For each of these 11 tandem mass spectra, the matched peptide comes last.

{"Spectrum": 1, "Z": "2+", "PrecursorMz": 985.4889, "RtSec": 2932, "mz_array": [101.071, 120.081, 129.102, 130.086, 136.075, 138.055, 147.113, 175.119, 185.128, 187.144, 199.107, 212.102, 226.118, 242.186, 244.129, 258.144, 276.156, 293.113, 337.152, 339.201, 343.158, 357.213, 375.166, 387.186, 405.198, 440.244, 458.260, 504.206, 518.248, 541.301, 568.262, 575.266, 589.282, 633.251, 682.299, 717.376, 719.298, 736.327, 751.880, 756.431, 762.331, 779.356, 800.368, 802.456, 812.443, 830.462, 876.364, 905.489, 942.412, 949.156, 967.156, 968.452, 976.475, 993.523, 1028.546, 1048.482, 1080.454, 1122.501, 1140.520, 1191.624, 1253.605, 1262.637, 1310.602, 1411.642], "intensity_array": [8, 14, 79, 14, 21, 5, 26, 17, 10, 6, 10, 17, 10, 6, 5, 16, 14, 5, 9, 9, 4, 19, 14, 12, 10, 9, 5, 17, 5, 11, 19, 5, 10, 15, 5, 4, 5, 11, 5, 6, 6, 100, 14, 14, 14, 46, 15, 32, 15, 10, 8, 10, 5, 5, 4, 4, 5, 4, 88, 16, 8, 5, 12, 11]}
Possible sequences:
1. KLDTTTGLPTYPNYEEK (0.99)
Modified residues: none
Precursor mass error: -2.4 ppm
Peak labels: 147.113 [y1], 276.156 [y2], 405.198 [y3], 568.262 [y4], 682.299 [y5], 779.356 [y6], 942.412 [y7], 1140.520 [y9], 1253.605 [y10], 242.186 [b2], 357.213 [b3], 458.260 [b4], 717.376 [b7], 830.462 [b8], 1191.624 [b11], 129.102 [y1-H2O], 130.086 [y1-NH3], 258.144 [y2-H2O], 387.186 [y3-H2O], 762.331 [y6-NH3], 1122.501 [y9-H2O], 339.201 [b3-H2O], 541.301 [b5-H2O], 812.443 [b8-H2O], 199.107 [PT internal], 212.102 [PN internal], 293.113 [YE internal], 375.166 [YPN internal], 504.206 [PNYE internal], 633.251 [PNYEE internal], 736.327 [PTYPNY internal], 136.075 [immonium Y]

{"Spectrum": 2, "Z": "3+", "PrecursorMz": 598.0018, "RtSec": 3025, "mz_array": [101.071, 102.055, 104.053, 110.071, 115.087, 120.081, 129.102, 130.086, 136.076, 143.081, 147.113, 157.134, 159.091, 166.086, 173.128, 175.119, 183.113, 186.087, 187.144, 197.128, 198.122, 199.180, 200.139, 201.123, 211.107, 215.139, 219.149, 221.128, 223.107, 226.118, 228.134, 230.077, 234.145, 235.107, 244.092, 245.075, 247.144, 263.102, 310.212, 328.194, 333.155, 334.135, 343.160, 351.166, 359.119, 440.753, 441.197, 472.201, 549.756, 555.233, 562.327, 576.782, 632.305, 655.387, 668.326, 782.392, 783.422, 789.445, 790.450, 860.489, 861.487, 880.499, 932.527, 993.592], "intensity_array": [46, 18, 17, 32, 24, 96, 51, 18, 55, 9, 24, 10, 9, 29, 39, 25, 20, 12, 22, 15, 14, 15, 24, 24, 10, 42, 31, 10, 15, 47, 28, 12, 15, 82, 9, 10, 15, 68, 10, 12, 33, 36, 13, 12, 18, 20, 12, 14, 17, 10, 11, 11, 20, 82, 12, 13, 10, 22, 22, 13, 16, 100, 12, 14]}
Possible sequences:
1. INDEITIIPQPASKPR (0.90)
Modified residues: none
Precursor mass error: -3.1 ppm
Peak labels: 175.119 [y1], 655.387 [y6], 328.194 [y6²⁺], 880.499 [y8], 440.753 [y8²⁺], 993.592 [y9], 228.134 [b2], 343.160 [b3], 472.201 [b4], 211.107 [b2-NH3], 668.326 [b6-H2O], 782.392 [b7-NH3], 200.139 [a2], 359.119 [NDE internal], 101.071 [immonium Q], 102.055 [immonium E]

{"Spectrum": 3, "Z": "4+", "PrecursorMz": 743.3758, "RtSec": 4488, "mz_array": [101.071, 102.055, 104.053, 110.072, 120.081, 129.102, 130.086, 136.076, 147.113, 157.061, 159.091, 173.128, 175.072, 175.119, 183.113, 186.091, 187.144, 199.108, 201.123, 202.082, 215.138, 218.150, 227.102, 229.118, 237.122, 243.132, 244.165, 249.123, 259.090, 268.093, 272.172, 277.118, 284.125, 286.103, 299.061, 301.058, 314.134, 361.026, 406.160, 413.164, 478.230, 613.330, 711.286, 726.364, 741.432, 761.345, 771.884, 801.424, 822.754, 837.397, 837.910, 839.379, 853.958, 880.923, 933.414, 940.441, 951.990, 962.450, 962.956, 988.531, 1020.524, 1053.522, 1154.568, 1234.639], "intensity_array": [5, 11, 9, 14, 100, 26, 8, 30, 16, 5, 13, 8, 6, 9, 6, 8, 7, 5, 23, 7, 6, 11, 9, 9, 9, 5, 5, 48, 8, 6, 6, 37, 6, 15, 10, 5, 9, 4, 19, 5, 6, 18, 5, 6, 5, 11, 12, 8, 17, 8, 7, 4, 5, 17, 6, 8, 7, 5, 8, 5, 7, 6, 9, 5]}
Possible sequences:
1. FEEVPESLHTIIRPGM(+15.99)FPLPADEMAK (0.90)
Modified residues: oxidation on M16
Precursor mass error: +2.5 ppm
Peak labels: 147.113 [y1], 218.150 [y2], 478.230 [y4], 761.345 [y7], 951.990 [y17²⁺], 1020.524 [y18²⁺], 822.754 [y22³⁺], 277.118 [b2], 406.160 [b3], 129.102 [y1-H2O], 130.086 [y1-NH3], 201.123 [y2-NH3], 249.123 [a2], 187.144 [TI-CO internal], 199.108 [PE-CO internal], 215.138 [TI internal], 227.102 [PE internal], 229.118 [EV internal], 259.090 [EE internal], 284.125 [PAD internal], 314.134 [PES internal], 413.164 [PADE internal], 102.055 [immonium E], 104.053 [immonium M], 110.072 [immonium H], 120.081 [immonium F]

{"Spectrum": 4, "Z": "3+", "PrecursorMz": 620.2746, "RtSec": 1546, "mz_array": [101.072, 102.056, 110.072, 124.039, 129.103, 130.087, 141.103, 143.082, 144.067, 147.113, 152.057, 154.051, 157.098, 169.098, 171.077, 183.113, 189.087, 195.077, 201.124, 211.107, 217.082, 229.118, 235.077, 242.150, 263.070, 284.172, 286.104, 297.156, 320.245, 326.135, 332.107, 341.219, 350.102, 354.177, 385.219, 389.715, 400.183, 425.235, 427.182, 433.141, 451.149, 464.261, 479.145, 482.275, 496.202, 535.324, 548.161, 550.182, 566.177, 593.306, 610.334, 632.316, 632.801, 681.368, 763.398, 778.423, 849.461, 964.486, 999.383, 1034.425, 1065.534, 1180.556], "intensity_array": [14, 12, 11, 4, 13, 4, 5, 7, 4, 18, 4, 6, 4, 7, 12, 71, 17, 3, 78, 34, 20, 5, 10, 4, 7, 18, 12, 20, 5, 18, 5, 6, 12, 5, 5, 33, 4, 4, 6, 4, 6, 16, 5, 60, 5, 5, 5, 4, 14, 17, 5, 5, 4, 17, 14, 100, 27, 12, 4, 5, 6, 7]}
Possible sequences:
1. EVDTSM(+15.99)DTDAPAQPTHK (0.99)
Modified residues: oxidation on M6
Precursor mass error: -1.7 ppm
Peak labels: 147.113 [y1], 284.172 [y2], 385.219 [y3], 482.275 [y4], 610.334 [y5], 681.368 [y6], 778.423 [y7], 389.715 [y7²⁺], 849.461 [y8], 425.235 [y8²⁺], 964.486 [y9], 1065.534 [y10], 1180.556 [y11], 229.118 [b2], 129.103 [y1-H2O], 130.087 [y1-NH3], 464.261 [y4-H2O], 593.306 [y5-NH3], 297.156 [y5-NH3²⁺], 211.107 [b2-H2O], 326.135 [b3-H2O], 427.182 [b4-H2O], 102.056 [a1], 201.124 [a2], 141.103 [AP-CO internal], 169.098 [AP internal], 171.077 [TS-H2O internal], 189.087 [TS internal], 217.082 [DT internal], 235.077 [SM(+15.99) internal], 263.070 [M(+15.99)D internal], 332.107 [DTD internal], 350.102 [SM(+15.99)D internal], 451.149 [DTSM(+15.99) internal], 479.145 [M(+15.99)DTD internal], 632.316 [PAQPTH internal], 101.072 [immonium Q], 110.072 [immonium H]

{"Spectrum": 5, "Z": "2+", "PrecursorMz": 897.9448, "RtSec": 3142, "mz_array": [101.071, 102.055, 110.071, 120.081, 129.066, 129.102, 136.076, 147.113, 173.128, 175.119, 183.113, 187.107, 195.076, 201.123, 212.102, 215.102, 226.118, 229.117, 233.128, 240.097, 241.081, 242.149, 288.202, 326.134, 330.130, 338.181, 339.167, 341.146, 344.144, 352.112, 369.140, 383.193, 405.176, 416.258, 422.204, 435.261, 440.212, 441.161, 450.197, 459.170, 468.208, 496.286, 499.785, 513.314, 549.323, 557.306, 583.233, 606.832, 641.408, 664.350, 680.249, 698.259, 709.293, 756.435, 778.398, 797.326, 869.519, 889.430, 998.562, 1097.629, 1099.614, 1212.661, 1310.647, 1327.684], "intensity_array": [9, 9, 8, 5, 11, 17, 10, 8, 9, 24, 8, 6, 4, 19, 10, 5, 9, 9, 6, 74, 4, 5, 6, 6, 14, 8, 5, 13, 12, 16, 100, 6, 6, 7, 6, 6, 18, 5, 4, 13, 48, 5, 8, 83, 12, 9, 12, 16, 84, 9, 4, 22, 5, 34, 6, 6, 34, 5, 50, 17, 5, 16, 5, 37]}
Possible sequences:
1. (-17.03)-QQEVDDVELDKPQLR (0.99)
Modified residues: cyclisation to pyroglutamate on the N-terminus
Precursor mass error: -2.5 ppm
Peak labels: 175.119 [y1], 288.202 [y2], 416.258 [y3], 513.314 [y4], 641.408 [y5], 756.435 [y6], 869.519 [y7], 435.261 [y7²⁺], 998.562 [y8], 499.785 [y8²⁺], 1097.629 [y9], 549.323 [y9²⁺], 1212.661 [y10], 606.832 [y10²⁺], 1327.684 [y11], 664.350 [y11²⁺], 778.398 [y13²⁺], 240.097 [b2], 369.140 [b3], 468.208 [b4], 583.233 [b5], 698.259 [b6], 797.326 [b7], 496.286 [y4-NH3], 1310.647 [y11-NH3], 352.112 [b3-NH3], 450.197 [b4-H2O], 680.249 [b6-H2O], 212.102 [a2], 341.146 [a3], 440.212 [a4], 889.430 [parent-NH3²⁺], 187.107 [VD-CO internal], 201.123 [EV-CO internal], 215.102 [VD internal], 226.118 [PQ internal], 229.117 [EV internal], 242.149 [QL internal], 326.134 [EVD-H2O internal], 330.130 [VDD internal], 344.144 [EVD internal], 459.170 [EVDD internal], 101.071 [immonium Q], 102.055 [immonium E]

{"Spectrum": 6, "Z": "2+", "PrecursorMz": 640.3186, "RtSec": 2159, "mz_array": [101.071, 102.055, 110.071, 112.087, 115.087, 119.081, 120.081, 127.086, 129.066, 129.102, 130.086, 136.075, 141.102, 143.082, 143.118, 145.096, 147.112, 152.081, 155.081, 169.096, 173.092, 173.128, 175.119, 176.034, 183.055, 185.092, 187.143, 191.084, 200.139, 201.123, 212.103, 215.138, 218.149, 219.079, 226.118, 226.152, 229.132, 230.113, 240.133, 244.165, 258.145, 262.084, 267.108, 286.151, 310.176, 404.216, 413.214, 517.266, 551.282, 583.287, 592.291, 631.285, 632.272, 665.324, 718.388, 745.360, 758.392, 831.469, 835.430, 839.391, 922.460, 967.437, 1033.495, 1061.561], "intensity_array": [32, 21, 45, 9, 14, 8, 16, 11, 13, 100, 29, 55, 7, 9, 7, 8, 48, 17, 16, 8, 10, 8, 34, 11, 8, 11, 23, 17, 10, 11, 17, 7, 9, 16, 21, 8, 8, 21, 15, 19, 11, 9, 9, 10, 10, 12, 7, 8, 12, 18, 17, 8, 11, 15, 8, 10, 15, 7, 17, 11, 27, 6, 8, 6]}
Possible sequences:
1. M(+15.99)ATELYSHLAK (0.99)
Modified residues: oxidation on M1
Precursor mass error: -4.0 ppm
Peak labels: 147.112 [y1], 218.149 [y2], 718.388 [y6], 831.469 [y7], 1061.561 [y9], 219.079 [b2], 129.102 [y1-H2O], 130.086 [y1-NH3], 200.139 [y2-H2O], 201.123 [y2-NH3], 155.081 [b2-CH4SO], 191.084 [a2], 102.055 [immonium E], 110.071 [immonium H], 136.075 [immonium Y]

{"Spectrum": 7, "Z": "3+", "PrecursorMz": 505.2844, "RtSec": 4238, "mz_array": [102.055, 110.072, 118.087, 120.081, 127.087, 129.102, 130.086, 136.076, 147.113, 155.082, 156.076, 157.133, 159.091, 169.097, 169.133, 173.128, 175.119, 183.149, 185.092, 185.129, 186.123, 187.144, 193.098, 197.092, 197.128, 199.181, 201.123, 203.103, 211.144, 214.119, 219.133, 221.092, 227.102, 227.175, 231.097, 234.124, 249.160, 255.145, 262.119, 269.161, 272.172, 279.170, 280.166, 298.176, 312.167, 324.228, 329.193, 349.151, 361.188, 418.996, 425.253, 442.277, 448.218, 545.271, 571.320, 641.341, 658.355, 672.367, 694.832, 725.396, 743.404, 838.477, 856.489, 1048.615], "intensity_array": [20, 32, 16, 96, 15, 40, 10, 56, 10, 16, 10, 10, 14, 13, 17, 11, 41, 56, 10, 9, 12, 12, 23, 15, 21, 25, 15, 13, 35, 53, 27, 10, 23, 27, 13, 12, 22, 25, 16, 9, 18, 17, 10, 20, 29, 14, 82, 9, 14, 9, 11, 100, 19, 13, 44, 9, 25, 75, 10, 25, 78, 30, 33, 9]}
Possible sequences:
1. VNFSPILATELGPR (0.99)
Modified residues: none
Precursor mass error: +0.9 ppm
Peak labels: 175.119 [y1], 272.172 [y2], 329.193 [y3], 442.277 [y4], 571.320 [y5], 672.367 [y6], 743.404 [y7], 856.489 [y8], 214.119 [b2], 361.188 [b3], 448.218 [b4], 545.271 [b5], 658.355 [b6], 255.145 [y2-NH3], 312.167 [y3-NH3], 425.253 [y4-NH3], 725.396 [y7-H2O], 838.477 [y8-H2O], 1048.615 [y10-H2O], 197.092 [b2-NH3], 186.123 [a2], 127.087 [GP-CO internal], 155.082 [GP internal], 157.133 [LA-CO internal], 183.149 [PI-CO internal], 185.092 [SP internal], 185.129 [LA internal], 199.181 [IL-CO internal], 203.103 [TE-CO internal], 211.144 [PI internal], 227.175 [IL internal], 231.097 [TE internal], 234.124 [NF-CO internal], 262.119 [NF internal], 280.166 [SPI-H2O internal], 298.176 [SPI internal], 324.228 [PIL internal], 349.151 [NFS internal], 102.055 [immonium E], 120.081 [immonium F]

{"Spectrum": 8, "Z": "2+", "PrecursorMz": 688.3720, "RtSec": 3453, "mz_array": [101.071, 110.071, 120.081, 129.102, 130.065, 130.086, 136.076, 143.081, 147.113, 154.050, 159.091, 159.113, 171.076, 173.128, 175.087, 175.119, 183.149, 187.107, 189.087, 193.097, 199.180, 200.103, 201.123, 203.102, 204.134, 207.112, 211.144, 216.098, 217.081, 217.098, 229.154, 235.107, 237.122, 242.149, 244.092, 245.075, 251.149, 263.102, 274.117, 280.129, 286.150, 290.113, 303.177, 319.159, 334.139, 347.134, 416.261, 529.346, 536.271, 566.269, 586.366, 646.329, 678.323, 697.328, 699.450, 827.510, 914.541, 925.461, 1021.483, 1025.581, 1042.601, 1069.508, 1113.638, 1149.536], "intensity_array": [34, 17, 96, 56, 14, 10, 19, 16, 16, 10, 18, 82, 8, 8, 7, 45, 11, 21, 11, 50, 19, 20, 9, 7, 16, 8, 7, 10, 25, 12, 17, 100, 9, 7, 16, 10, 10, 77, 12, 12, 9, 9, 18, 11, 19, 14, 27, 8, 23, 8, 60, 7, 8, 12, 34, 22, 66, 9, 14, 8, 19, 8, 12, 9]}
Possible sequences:
1. DFAQSQLGIIQR (0.99)
Modified residues: none
Precursor mass error: +2.8 ppm
Peak labels: 175.119 [y1], 303.177 [y2], 416.261 [y3], 529.346 [y4], 586.366 [y5], 699.450 [y6], 827.510 [y7], 914.541 [y8], 1042.601 [y9], 1113.638 [y10], 263.102 [b2], 334.139 [b3], 286.150 [y2-NH3], 1025.581 [y9-NH3], 235.107 [a2], 200.103 [AQ internal], 216.098 [QS internal], 242.149 [QL internal], 101.071 [immonium Q], 120.081 [immonium F]

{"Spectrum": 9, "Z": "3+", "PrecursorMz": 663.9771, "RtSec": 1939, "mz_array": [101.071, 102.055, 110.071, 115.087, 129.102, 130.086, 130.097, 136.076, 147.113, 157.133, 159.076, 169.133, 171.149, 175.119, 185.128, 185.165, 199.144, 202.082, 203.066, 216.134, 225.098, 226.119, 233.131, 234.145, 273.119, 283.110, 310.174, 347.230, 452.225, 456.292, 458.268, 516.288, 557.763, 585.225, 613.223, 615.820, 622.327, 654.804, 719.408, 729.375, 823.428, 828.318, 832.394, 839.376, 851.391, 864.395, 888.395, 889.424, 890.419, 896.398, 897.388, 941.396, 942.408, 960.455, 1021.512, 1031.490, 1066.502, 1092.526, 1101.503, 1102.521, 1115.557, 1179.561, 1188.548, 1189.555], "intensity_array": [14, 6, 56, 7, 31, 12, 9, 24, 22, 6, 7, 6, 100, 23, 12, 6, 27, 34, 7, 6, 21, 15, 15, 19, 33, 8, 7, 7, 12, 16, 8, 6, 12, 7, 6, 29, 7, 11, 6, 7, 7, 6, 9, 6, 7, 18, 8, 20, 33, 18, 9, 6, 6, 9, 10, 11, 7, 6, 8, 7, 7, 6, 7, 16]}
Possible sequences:
1. VVDSGTDHSAGINDM(+15.99)QLSK (0.99)
Modified residues: oxidation on M15
Precursor mass error: -0.7 ppm
Peak labels: 147.113 [y1], 234.145 [y2], 347.230 [y3], 622.327 [y5], 851.391 [y7], 1021.512 [y9], 1092.526 [y10], 1179.561 [y11], 896.398 [y17²⁺], 199.144 [b2], 129.102 [y1-H2O], 130.086 [y1-NH3], 216.134 [y2-H2O], 458.268 [y4-NH3], 864.395 [y17-CH4SO²⁺], 171.149 [a2], 101.071 [immonium Q], 110.071 [immonium H]

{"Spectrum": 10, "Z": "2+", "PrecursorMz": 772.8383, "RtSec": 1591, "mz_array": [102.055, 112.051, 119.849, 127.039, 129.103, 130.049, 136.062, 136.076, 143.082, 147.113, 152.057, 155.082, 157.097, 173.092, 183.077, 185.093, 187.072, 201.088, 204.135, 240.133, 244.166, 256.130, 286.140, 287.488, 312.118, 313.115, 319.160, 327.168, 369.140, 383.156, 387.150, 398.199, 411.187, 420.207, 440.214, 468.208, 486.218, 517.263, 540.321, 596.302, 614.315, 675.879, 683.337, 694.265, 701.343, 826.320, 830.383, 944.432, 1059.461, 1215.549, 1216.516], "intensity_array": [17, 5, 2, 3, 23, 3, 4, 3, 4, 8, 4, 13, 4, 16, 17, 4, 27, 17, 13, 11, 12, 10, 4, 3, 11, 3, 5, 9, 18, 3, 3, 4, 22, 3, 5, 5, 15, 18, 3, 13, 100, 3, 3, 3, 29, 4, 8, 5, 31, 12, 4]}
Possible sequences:
1. EAEGVDNESPPTDGK (0.99)
Modified residues: none
Precursor mass error: -1.1 ppm
Peak labels: 147.113 [y1], 204.135 [y2], 319.160 [y3], 420.207 [y4], 517.263 [y5], 614.315 [y6], 701.343 [y7], 830.383 [y8], 944.432 [y9], 1059.461 [y10], 1215.549 [y12], 201.088 [b2], 387.150 [b4], 486.218 [b5], 129.103 [y1-H2O], 596.302 [y6-H2O], 683.337 [y7-H2O], 183.077 [b2-H2O], 312.118 [b3-H2O], 369.140 [b4-H2O], 468.208 [b5-H2O], 826.320 [b8-H2O], 102.055 [a1], 173.092 [a2], 157.097 [GV internal], 185.093 [SP internal], 187.072 [EG internal], 286.140 [EGV internal], 411.187 [ESPP internal]

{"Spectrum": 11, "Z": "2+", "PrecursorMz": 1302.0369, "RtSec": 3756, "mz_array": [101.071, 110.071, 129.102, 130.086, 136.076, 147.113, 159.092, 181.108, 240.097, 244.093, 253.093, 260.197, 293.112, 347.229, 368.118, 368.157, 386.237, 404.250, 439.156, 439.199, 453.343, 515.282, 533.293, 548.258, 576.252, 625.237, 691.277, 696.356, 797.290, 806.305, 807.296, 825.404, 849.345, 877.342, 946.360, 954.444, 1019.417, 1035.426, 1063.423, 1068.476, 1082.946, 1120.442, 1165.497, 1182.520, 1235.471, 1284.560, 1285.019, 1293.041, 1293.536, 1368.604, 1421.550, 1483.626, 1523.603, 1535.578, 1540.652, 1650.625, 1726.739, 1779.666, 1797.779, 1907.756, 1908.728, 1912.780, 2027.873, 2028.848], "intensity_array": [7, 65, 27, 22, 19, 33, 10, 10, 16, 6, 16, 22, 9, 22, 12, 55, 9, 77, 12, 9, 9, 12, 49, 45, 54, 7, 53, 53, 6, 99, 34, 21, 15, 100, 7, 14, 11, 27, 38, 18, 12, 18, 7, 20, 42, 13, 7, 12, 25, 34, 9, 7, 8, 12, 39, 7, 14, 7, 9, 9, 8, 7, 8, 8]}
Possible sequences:
1. (-17.03)-QQQAHDDAWGDWNNEEYEGSLK (0.99)
Modified residues: cyclisation to pyroglutamate on the N-terminus
Precursor mass error: -1.6 ppm
Peak labels: 147.113 [y1], 260.197 [y2], 347.229 [y3], 404.250 [y4], 533.293 [y5], 696.356 [y6], 825.404 [y7], 954.444 [y8], 1068.476 [y9], 1182.520 [y10], 1368.604 [y11], 1483.626 [y12], 1540.652 [y13], 1726.739 [y14], 1797.779 [y15], 1912.780 [y16], 1082.946 [y18²⁺], 240.097 [b2], 368.157 [b3], 576.252 [b5], 691.277 [b6], 806.305 [b7], 877.342 [b8], 1063.423 [b9], 1120.442 [b10], 1235.471 [b11], 1421.550 [b12], 1535.578 [b13], 129.102 [y1-H2O], 130.086 [y1-NH3], 386.237 [y4-H2O], 515.282 [y5-H2O], 1165.497 [y10-NH3], 548.258 [a5], 849.345 [a8], 1035.426 [a9], 1293.041 [parent-H2O²⁺], 1293.536 [parent-NH3²⁺], 244.093 [NE internal], 253.093 [HD internal], 293.112 [EY internal], 368.118 [HDD internal], 439.156 [AHDD internal], 101.071 [immonium Q], 110.071 [immonium H], 136.076 [immonium Y], 159.092 [immonium W]

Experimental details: organism=Drosophila melanogaster. The digestion used trypsin. MS instrument: Q Exactive | fragmentation: HCD.